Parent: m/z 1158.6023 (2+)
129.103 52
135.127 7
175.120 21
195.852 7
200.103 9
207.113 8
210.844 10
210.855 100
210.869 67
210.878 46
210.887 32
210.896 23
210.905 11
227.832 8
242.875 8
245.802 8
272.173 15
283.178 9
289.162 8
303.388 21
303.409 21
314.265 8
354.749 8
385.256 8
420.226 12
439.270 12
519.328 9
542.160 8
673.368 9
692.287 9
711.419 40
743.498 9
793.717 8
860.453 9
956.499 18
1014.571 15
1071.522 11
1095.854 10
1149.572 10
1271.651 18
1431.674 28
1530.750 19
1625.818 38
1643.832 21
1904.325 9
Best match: SFKGPGVLVC[Carbamidomethyl]SIDNMPTQLPR (confidence 0.99)
PTMs: carbamidomethylation on C10 | Elemental formula: C101H166N28O30S2 | Theoretical neutral mass: 2315.1766 Da | Bonds covered: 11 of 20 | Precursor neutral mass: 2315.190 Da
Peak annotations: y1 at 175.120; y2 at 272.173; y3 at 385.256; y6 at 711.419; y8 at 956.499; y9 at 1071.522; y11 at 1271.651; y12 at 1431.674; y13 at 1530.750; y14 at 1643.832; b4 at 420.226; b7 at 673.368; y14-H2O at 1625.818; a2 at 207.113; internal KGP at 283.178

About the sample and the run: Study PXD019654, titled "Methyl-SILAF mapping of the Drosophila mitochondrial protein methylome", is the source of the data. The sample derives from Drosophila melanogaster. The proteins had been digested by trypsin. Note that fragmentation was by HCD.